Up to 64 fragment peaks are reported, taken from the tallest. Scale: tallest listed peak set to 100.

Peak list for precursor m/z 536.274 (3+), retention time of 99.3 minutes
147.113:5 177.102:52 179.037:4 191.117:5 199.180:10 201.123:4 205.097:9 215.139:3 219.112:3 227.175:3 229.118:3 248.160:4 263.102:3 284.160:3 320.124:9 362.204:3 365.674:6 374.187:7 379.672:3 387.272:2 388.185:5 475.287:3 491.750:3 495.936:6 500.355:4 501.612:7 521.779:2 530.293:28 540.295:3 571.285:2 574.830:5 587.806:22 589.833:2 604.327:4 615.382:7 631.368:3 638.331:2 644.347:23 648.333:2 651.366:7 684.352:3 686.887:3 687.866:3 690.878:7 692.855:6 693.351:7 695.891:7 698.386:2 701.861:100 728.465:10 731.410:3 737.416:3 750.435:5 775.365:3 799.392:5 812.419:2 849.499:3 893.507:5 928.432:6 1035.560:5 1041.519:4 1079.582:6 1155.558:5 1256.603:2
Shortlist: {"GFDLDARLDELNTK": "99%"}
Chemical formula: C69H111N19O25
Monoisotopic mass: 1605.7999 Da
Intensity explained: 60%
Bonds covered: 10 of 13
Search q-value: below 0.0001
From protein: ABC transporter substrate-binding protein (WMQ36_22655, A0ABV1DCP5)
Position in protein: 441-454
Residues the ladder does not order: G1-F2, A6-R7, L8-D9
Annotated peaks: {"y12^2+": 701.86, "a2": 177.10, "y9^2+": 530.29, "y11^2+": 644.35, "y10^2+": 587.81, "b3": 320.12, "b2": 205.10, "y12-NH3^2+": 693.35, "y12-H2O^2+": 692.86, "y1": 147.11, "y2": 248.16, "int DL-CO": 201.12, "y5": 604.33, "y4": 475.29, "y3": 362.20, "b7-NH3^2+": 379.67, "b7": 775.37, "int DL": 229.12, "int FD": 263.10, "y9-NH3^2+": 521.78}
Probably co-isolated: FAELLGEVVTSSTKK, 3+, precursor 536.97. Ions: b2 219.11, y6 651.37, y7 750.44, y8 849.50, y10 1035.56

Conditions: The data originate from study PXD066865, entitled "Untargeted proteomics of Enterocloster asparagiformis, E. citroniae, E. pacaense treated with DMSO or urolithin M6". Experimental condition: material: cell lysate; treatment: vehicle (DMSO); time: 4 h. Peptides were generated by digestion with trypsin. Which instrument? Orbitrap Fusion.